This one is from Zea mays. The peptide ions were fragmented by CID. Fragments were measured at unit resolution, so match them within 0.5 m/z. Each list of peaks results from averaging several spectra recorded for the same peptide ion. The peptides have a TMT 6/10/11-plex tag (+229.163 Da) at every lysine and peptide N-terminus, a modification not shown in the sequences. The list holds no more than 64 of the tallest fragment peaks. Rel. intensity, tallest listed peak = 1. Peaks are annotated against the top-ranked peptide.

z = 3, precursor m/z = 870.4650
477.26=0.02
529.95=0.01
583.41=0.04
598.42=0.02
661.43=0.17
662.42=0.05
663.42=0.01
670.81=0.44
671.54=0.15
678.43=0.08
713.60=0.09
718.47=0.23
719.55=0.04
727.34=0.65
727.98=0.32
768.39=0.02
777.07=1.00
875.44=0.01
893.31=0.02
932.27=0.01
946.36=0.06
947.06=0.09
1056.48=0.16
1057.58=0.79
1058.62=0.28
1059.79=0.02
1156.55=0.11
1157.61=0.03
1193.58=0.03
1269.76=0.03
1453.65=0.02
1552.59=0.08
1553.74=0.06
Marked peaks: y2 +TK at 477.26; y4 +PS at 661.43; y5 +G at 718.47; y8 +PEL at 1057.58; y9 +V at 1156.55; y10 +I at 1269.76; b3 +WFD at 678.43; b5 +TN at 893.31; b6 +Y at 1056.48; b7 +H at 1193.58; b8++ +F at 670.81; b9 +I at 1453.65; b9++ at 727.34; b10 +V at 1552.59; b10++ at 777.07; b13++ +PEL at 946.36; y4 isotope at 662.42; y5 isotope at 719.55; y8 isotope at 1058.62; y9 isotope at 1157.61
Rank 1: WFDTNYHFIVPELGPSTK (0.99)
PTMs: only the fixed ones | Formula: C119[13C]8H183N25[15N]2O32 | Share of listed intensity explained: 83% | Stretches of unproven order: W1-D3, T4-N5, P11-L13, P15-S16, T17-K18